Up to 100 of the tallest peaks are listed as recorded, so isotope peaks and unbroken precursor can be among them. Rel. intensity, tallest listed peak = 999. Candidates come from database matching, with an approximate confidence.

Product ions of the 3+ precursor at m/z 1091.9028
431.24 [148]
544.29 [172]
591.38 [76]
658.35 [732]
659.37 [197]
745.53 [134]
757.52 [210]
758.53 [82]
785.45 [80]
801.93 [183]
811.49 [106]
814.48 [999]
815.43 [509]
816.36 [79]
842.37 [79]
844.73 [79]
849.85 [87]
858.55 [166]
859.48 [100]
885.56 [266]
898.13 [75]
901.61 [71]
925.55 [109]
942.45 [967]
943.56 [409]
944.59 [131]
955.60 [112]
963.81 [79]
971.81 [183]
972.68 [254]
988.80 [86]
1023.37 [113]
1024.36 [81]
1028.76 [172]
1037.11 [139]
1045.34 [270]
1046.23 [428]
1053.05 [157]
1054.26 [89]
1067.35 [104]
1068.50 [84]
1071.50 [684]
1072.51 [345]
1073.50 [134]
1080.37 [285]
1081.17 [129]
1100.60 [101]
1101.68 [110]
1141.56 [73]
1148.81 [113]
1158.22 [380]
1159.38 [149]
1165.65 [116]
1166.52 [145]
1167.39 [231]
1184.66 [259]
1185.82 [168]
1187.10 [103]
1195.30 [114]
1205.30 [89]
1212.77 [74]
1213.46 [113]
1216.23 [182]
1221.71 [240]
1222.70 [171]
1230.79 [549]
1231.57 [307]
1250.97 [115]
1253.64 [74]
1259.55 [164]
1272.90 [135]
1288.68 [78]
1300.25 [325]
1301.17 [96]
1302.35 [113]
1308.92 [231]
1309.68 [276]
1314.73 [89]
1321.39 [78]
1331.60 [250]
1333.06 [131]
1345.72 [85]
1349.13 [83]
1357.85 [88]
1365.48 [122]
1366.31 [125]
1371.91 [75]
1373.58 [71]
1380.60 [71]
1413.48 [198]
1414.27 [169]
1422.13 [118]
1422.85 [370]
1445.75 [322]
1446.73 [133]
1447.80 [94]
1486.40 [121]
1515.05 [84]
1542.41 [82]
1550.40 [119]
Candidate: ILDSNKNGEINFQELINFIEGAGVNLQQR (secure)
Mods: none; Calculated monoisotopic mass: 3272.6790 Da; Precursor mass error: +2.3 ppm; Matched intensity: 48%; Bonds covered: 19 of 28; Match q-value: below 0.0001
Interpreted peaks:
431.24: y3
544.29: y4
658.35: y5
659.37: y5 iso1
757.52: y6
758.53: y6 iso1
785.45: b7
801.93: b14²⁺
814.48: y7
815.43: y7 iso1
842.37: b8
858.55: b15²⁺
885.56: y8
942.45: y9
943.56: y9 iso1
1071.50: y10
1072.51: y10 iso1
1166.52: b20²⁺ or y11-H2O
1184.66: y11
1185.82: y11 iso1
1195.30: b21²⁺
1230.79: b22²⁺
1302.35: y23²⁺
1308.92: b24²⁺
1314.73: y12-NH3
1331.60: y12
1345.72: b12
1445.75: y13
1446.73: y13 iso1
1486.40: b27²⁺
1550.40: b28²⁺

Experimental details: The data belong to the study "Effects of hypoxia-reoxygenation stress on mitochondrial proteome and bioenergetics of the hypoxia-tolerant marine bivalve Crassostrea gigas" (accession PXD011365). Derived from Magallana gigas. Sample conditions: material: gill mitochondria; extract: phosphoprotein-enriched mitochondrial proteins. Protein cleavage by trypsin. Fragment m/z values are accurate only to about 0.5.